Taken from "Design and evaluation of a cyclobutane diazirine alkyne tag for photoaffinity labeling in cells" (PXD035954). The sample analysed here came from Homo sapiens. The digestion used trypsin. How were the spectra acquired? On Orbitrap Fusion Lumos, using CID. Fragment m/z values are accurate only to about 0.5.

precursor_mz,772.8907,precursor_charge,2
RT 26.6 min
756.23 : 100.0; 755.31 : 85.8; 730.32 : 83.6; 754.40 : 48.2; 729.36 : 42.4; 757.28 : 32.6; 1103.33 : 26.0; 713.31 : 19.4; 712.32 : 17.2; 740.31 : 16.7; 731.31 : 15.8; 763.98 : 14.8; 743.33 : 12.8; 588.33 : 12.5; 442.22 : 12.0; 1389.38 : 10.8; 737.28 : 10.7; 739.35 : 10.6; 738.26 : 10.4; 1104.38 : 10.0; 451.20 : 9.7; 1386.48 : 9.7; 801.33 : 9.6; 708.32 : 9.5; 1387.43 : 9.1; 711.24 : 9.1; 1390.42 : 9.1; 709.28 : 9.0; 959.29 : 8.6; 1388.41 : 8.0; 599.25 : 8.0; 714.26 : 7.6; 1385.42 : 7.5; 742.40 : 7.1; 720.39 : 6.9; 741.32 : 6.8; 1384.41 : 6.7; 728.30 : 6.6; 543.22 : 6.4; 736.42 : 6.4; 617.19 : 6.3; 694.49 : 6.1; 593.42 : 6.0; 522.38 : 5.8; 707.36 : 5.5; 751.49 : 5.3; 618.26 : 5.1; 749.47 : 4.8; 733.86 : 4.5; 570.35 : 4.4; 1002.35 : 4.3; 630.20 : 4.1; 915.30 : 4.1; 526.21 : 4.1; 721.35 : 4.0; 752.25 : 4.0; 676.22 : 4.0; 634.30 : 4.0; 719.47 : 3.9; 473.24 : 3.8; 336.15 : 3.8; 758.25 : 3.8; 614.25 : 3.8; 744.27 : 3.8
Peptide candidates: {"[+304.2071]-HGSGSGQSPSPSR": "very strong"}
PTMs: a TMTpro tag on the N-terminus
Formula: C56[13C]7H102N20[15N]2O23
Theoretical neutral mass: 1543.7664 Da
Intensity explained: 26%
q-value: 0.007
From protein: Hornerin (HRNR, Q86YZ3)
Species: Homo sapiens
Neutral mass: 1543.767 Da
Stretches of unproven order: G2-S3, G4-S5, G6-Q7, P9-R13
Fragment annotation: 730.32 b5, 1103.33 y12, 712.32 b5-18, 740.31 y7-18, 731.31 b5+i, 763.98 p-18^2, 442.22 b1, 1104.38 y12+i, 959.29 y10, 543.22 y5, 1002.35 b8, 630.20 y6, 915.30 b7, 526.21 y5-17